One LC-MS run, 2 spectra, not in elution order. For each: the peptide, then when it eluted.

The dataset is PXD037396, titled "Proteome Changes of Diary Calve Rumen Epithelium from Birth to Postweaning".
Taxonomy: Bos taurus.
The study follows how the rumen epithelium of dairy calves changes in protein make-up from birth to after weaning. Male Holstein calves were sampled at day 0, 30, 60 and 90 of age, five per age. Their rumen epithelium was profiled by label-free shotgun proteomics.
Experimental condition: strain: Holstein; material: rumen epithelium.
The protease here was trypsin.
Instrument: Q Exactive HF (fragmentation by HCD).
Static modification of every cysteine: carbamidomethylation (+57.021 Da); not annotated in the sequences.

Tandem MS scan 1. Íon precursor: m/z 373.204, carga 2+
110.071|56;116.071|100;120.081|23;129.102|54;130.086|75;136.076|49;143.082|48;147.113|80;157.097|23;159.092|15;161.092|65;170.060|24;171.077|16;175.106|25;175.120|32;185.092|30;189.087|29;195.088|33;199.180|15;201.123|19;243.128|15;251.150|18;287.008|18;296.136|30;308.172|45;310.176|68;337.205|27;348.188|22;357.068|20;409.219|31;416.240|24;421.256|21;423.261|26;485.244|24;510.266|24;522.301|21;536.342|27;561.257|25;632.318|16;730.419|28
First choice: LFHSGGK - 95%
Marked peaks: 147.113 [y1], 130.086 [y1-17], 110.071 [H immonium], 129.102 [y1-18], 485.244 [b4], 120.081 [F immonium], 348.188 [y4], 632.318 [y6], 243.128 [b4^2+]
RT (min): 13.5

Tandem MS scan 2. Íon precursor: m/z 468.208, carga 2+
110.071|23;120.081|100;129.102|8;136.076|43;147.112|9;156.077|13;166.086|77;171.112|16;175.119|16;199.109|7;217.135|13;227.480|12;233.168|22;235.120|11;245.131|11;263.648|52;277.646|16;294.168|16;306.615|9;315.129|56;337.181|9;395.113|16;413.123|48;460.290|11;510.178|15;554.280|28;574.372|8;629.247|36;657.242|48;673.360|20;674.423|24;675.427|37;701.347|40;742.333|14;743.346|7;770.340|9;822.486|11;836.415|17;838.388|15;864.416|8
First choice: CDHPFLF - 90%
Marked peaks: 120.081 [F immonium], 166.086 [y1], 413.123 [b3], 657.242 [b5], 629.247 [a5], 110.071 [H immonium], 395.113 [b3-18], 510.178 [b4], 742.333 [a6], 770.340 [b6]
RT (min): 46.2